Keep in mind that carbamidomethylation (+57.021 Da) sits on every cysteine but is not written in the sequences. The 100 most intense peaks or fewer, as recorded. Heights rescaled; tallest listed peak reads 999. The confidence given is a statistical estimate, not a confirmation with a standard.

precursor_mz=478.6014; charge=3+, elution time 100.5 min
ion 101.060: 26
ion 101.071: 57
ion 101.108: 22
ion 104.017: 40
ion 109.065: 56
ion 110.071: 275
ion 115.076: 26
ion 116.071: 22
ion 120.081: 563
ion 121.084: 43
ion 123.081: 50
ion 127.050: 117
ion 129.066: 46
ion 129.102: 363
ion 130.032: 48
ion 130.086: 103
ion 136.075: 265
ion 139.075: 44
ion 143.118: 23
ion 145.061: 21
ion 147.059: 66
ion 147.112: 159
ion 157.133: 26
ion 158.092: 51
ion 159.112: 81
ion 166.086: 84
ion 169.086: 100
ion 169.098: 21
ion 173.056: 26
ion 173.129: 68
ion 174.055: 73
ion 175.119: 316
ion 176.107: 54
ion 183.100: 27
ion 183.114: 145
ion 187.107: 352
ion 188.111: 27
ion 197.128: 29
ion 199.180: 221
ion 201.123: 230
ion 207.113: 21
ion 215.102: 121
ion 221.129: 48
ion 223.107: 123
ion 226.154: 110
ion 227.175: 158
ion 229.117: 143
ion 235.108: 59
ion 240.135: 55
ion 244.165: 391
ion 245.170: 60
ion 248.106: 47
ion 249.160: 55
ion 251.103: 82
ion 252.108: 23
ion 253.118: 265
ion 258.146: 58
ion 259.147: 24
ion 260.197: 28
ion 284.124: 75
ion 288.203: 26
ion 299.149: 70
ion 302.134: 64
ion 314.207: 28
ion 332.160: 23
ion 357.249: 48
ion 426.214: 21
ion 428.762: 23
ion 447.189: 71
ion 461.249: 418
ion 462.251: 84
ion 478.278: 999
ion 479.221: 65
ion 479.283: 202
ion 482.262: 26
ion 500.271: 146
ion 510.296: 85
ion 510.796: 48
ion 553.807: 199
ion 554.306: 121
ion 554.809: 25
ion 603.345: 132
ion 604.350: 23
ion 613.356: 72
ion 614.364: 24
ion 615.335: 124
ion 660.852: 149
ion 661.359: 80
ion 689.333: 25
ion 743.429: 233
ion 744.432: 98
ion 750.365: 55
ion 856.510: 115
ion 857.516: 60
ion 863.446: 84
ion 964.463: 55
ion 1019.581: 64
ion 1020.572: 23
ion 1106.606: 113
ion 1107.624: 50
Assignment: LDVSYIKEELPK
Reliability: very strong
Elemental formula: C66H108N14O21
Calculated mass: 1432.7813 Da
Error: +0.7 ppm
Matched intensity: 36%
Protein: Tyrosine-protein phosphatase non-receptor type 13 (Ptpn13, Q64512)
Location: 731-742
Taxon: Mus musculus
Measured neutral mass: 1432.782 Da
Order not fixed by the main ion series: none
Marked peaks:
244.165 y_2
129.102 y_1-H2O
136.075 Y immonium
743.429 y_6
201.123 a_2
553.807 y_9 2+
147.112 y_1
660.852 y_11 2+
500.271 internal IKEE
229.117 b_2
603.345 y_10 2+
615.335 y_5
554.306 y_9 2+ 13C
856.510 y_7
1106.606 y_9
226.154 y_2-H2O
130.086 y_1-NH3
744.432 y_6 13C
510.296 y_8 2+
661.359 y_11 2+ 13C
284.124 internal DVS-H2O
302.134 internal DVS
1019.581 y_8
857.516 y_7 13C
245.170 y_2 13C
510.796 y_8 2+ 13C
357.249 y_3
554.809 y_9 2+ 13C2
428.762 y_7 2+
101.108 K immonium

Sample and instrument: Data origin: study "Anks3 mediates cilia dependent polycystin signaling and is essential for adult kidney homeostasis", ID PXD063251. The sample derives from Mus musculus. Anti-Anks3 immunoprecipitation with Protein G magnetic beads; SDS-PAGE, 75 kDa band excised, in-gel reduction, alkylation and trypsin digestion; nanoACQUITY C18 nanoLC, Orbitrap HCD MS/MS, label-free quantitation, triplicate injections. The sample: strain: Pkd1 flox/flox; Pax8rtTA; TetOCre; material: primary kidney cell culture; extract: anti-Anks3 immunoprecipitate, 75 kDa gel band. Enzyme: trypsin. Analysis was carried out on Q Exactive Plus.